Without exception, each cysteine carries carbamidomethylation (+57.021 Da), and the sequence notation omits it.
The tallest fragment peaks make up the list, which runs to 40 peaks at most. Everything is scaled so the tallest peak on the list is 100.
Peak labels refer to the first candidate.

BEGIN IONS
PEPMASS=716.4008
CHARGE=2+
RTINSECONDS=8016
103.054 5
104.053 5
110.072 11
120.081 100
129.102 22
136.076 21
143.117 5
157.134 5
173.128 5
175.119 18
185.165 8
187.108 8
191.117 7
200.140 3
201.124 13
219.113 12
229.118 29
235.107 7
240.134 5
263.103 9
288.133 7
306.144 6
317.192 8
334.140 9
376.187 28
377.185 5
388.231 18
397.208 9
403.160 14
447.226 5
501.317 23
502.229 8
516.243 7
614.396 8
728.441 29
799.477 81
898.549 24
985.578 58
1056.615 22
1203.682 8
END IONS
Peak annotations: 175.119 is y1, 317.192 is y3, 388.231 is y4, 501.317 is y5, 614.396 is y6, 728.441 is y7, 799.477 is y8, 898.549 is y9, 985.578 is y10, 1056.615 is y11, 1203.682 is y12, 229.118 is b2, 376.187 is b3, 447.226 is b4, 516.243 is b5-18, 201.124 is a2, 187.108 is internal-SV, 191.117 is internal-FA-28, 219.113 is internal-FA, 235.107 is internal-DF-28, 263.103 is internal-DF, 288.133 is internal-FAS-18, 306.144 is internal-FAS, 334.140 is internal-DFA, 120.081 is F immonium
Matches:
* IDFASVANIIAAAR, very strong
Chemical formula: C64H106N18O19 | Precursor error: -0.8 ppm | Intensity explained: 81% | Bonds covered: 11 of 13 | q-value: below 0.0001 | Organism: Nematostella vectensis | Measured neutral mass: 1430.787 Da | Residues whose order the peaks leave open: I1-D2

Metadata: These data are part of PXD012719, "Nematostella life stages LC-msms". Organism(s): Nematostella vectensis. Proteins were subjected to digestion with trypsin. For these measurements the instrument was Q Exactive and fragmentation was done by HCD.